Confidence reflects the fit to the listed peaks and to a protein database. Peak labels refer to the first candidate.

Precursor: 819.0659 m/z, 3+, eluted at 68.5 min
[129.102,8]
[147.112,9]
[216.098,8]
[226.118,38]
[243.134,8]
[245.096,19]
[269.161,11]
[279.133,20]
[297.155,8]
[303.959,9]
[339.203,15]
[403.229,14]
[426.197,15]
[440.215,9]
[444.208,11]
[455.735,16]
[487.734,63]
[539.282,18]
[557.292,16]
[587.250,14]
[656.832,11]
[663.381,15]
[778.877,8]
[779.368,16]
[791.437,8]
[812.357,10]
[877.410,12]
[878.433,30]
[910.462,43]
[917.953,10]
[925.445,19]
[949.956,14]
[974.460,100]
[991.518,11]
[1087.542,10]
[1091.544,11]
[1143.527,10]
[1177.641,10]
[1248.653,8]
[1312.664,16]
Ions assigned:
y7 877.410
y8 +P 974.460
y8^2 487.734
y9 +L 1087.542
y11 +PQ 1312.664
y11^2 656.832
y13^2 +PM[Oxidation] 778.877
y17^2 949.956
b3 +AGS 216.098
b5 +VE 444.208
b6 +L 557.292
b12 1143.527
y8-CH4SO 910.462
y8-CH4SO^2 455.735
y11-CH4SO 1248.653
y17-CH4SO^2 917.953
b4-H2O 297.155
b5-H2O 426.197
b6-H2O 539.282
internal PQ 226.118
internal EL 243.134
internal PM[Oxidation] 245.096
internal PQL 339.203
internal PASSP 440.215
internal PASSPM[Oxidation] 587.250
Call: AGSVELPASSPM[Oxidation]PQLPPDTLEM[Oxidation]R
Conf.: 90%
Could also be: none close
Formula: C104H171N27O37S2 | Intensity explained: 71% | Protein: Ribonuclease P protein subunit p25-like protein (Rpp25l, Q99JH1) | Organism: Mus musculus | Precursor neutral mass: 2454.176 Da

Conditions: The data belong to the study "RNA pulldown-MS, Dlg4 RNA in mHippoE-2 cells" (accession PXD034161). organism=Mus musculus. The study seeks RNA-binding proteins that prefer m6A-modified RNA, using a biotinylated RNA bait from a known m6A site in the Dlg4 (PSD-95) mRNA 3'-UTR. Lysates of a mouse hippocampal cell line were pulled down with m6A-RNA, unmodified A-RNA or no RNA, and the eluates were compared by proteomics. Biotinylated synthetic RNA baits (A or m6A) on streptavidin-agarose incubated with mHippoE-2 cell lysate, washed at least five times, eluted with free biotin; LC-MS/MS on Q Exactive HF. Recorded for this sample: strain: mHippoE-2; material: hippocampal cell line lysate; extract: RNA pulldown, streptavidin-agarose, biotin elution. Cleaved with trypsin. Acquired on Q Exactive HF.